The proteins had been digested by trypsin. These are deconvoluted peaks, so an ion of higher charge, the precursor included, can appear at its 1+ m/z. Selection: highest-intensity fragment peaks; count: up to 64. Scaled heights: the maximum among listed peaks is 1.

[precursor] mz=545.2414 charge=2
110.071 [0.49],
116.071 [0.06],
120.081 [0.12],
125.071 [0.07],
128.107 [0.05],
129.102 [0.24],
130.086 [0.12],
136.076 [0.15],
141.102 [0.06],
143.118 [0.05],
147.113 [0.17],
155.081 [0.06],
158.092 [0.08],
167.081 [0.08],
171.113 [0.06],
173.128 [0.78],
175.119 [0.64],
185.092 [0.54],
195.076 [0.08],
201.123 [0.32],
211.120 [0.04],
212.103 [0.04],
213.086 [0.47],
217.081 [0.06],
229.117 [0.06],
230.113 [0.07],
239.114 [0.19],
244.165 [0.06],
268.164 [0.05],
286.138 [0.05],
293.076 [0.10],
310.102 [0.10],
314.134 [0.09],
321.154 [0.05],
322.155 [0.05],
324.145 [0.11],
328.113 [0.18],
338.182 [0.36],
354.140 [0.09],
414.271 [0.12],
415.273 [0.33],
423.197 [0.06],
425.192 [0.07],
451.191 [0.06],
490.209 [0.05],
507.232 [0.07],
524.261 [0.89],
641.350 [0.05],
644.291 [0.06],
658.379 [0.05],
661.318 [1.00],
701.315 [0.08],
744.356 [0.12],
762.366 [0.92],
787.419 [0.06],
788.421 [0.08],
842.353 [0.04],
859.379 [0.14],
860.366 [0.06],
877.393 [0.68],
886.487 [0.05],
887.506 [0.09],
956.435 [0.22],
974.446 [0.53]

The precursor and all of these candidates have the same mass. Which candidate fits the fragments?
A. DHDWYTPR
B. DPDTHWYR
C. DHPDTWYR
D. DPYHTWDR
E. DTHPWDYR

B. Looking at matched b and y ions, we get 2 for A, 9 for B, 4 for C, 4 for D and 6 for E.

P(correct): 99%
Peak annotations:
mz,ion
110.07,imm(H)
136.08,imm(Y)
158.09,y1-NH3
175.12,y1
185.09,a2
195.08,b2-H2O
211.12,int. TH-CO
213.09,b2
217.08,int. DT
239.11,int. TH
310.10,b3-H2O
314.13,int. PDT
321.15,y2-NH3
324.15,int. HW
328.11,b3
338.18,y2
354.14,int. DTH
425.19,int. THW
451.19,int. PDTH
507.23,y3-NH3
524.26,y3
644.29,y4-NH3
661.32,y4
744.36,y5-H2O
762.37,y5
859.38,y6-H2O
860.37,y6-NH3
877.39,y6
956.44,y7-H2O
974.45,y7